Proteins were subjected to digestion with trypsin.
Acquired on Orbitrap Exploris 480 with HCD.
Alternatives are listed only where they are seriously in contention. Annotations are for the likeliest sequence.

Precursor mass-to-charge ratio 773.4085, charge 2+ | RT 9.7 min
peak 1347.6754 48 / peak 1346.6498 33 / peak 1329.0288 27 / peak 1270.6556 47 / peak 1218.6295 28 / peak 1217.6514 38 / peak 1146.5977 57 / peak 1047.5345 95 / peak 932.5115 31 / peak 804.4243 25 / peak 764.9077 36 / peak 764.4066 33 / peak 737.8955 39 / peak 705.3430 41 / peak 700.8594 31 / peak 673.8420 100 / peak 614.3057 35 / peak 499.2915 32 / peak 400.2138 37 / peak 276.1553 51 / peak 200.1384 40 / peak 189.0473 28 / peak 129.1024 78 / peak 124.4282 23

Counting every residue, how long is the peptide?
14 residues long.

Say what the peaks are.
y1-H2O: 129.1024
b2: 200.1384
y2: 276.1553
b4: 400.2138
b5: 499.2915
b6: 614.3057
y12^2+: 673.8420
y6: 705.3430
y13^2+: 737.8955
p-H2O^2+: 764.4066
p-NH3^2+: 764.9077
y7: 804.4243
y8: 932.5115
y9: 1047.5345
y10: 1146.5977
y11: 1217.6514
b12: 1270.6556

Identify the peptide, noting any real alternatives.
AKEAVDKVNESVEK
Reliability: confident, 99%
Next best: none

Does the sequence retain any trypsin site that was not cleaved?
missed=2; after K2 and K7.

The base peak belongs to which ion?
The ion y12^2+ gives the peak at m/z 673.8420; it corresponds to the last 12 residues (EAVDKVNESVEK), charge 2+.

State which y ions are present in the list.
y2, y6, y7, y8, y9, y10, y11, y12 and y13.